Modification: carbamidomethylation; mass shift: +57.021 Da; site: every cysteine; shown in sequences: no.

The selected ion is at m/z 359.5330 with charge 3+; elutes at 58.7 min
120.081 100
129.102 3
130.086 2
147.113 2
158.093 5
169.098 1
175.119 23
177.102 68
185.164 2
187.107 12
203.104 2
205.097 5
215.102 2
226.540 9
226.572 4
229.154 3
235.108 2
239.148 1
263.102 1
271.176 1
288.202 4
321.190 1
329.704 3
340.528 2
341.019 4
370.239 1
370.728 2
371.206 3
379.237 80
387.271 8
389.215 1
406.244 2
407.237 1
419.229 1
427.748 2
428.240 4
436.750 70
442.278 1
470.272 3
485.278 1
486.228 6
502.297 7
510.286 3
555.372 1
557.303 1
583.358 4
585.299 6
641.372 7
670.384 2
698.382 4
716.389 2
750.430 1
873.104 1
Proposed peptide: GFDVRDVIR
Assignment confidence: confident, 99%
Alternatives: n/a
Modified residues: none
Elemental formula: C47H77N15O14
Precursor mass error: -0.3 ppm
Share of listed intensity explained: 87%
Bonds covered: 8 of 8
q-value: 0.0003
From protein: Acetyl-CoA carboxylase, carboxyltransferase component (Subunits alpha and beta) (Ferpe_1626, H9UDU2)
Residues: 280-288
Measured neutral mass: 1075.577 Da
Order not shown by the fragments: none
Annotated peaks: 120.081 imm(F) | 379.237 y6^2+ | 436.750 y7^2+ | 177.102 a2 | 175.119 y1 | 187.107 internal-DV-CO | 387.271 y3 | 502.297 y4 | 641.372 y5-NH3 | 486.228 internal-DVRD | 158.093 y1-NH3 | 205.097 b2 | 428.240 y7-NH3^2+ | 288.202 y2 | 510.286 y8^2+ | 371.206 internal-DVR | 470.272 internal-VRDV | 329.704 y5^2+ | 340.528 y8^3+ | 215.102 internal-DV | 427.748 y7-H2O^2+ | 370.728 y6-NH3^2+ | 235.108 internal-FD-CO | 271.176 y2-NH3 | 263.102 internal-FD | 321.190 y5-NH3^2+

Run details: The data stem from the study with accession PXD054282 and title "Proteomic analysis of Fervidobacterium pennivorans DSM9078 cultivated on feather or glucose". Sample origin: Fervidobacterium pennivorans DSM 9078. Recorded for this sample: strain: DSM 9078; genome: CP003260. Proteins were subjected to digestion with trypsin. Tandem mass spectra were obtained on Orbitrap Exploris 480.